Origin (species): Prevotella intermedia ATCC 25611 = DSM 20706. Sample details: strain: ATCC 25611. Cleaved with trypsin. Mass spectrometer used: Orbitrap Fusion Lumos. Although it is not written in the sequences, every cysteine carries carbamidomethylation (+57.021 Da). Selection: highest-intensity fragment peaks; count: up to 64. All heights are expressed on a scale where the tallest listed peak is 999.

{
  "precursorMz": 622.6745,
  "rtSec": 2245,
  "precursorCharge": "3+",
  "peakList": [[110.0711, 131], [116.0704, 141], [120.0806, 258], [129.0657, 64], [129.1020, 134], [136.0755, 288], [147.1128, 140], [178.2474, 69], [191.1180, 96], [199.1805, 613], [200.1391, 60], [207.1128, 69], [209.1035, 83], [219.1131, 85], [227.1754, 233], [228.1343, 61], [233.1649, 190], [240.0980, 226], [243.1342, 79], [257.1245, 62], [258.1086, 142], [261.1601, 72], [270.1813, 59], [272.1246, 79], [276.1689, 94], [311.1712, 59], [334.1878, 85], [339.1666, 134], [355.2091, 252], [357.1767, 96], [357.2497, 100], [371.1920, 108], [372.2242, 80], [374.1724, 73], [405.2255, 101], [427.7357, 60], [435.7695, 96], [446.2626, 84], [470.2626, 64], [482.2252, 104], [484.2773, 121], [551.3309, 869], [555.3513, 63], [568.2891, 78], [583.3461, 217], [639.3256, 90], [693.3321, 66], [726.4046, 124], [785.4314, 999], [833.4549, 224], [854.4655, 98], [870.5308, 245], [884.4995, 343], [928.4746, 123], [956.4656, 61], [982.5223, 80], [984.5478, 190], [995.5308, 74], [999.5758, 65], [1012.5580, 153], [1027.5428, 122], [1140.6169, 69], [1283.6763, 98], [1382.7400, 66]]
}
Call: LIEQVE[Methyl]QQVYAPVHAK
Chance of being right: 0.90
Molecular formula: C85H136N22O25 | Mass error: -1.6 ppm | Bonds covered: 10 of 15 | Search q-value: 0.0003 | Measured neutral mass: 1865.002 Da | Order taken from the database: E3-Q4, Y10-A11, P12-V13, H14-A15
Identified fragments:
mz,ion
147.1128,y1
355.2091,y3
551.3309,y5
276.1689,y5++
785.4314,y7
884.4995,y8
1012.5580,y9
1140.6169,y10
1283.6763,y11
1382.7400,y12
227.1754,b2
484.2773,b4
583.3461,b5
726.4046,b6
854.4655,b7
982.5223,b8
129.1020,y1-H2O
200.1391,y2-H2O
995.5308,y9-NH3
199.1805,a2
555.3513,a5
209.1035,HA internal
228.1343,QV internal
240.0980,EQ-H2O internal
243.1342,IE internal
257.1245,QQ internal
258.1086,EQ internal
272.1246,E[Methyl]Q internal
334.1878,PVH internal
339.1666,EQV-H2O internal
357.1767,EQV internal
371.1920,IEQ internal
405.2255,APVH internal
470.2626,IEQV internal
110.0711,immonium H
136.0755,immonium Y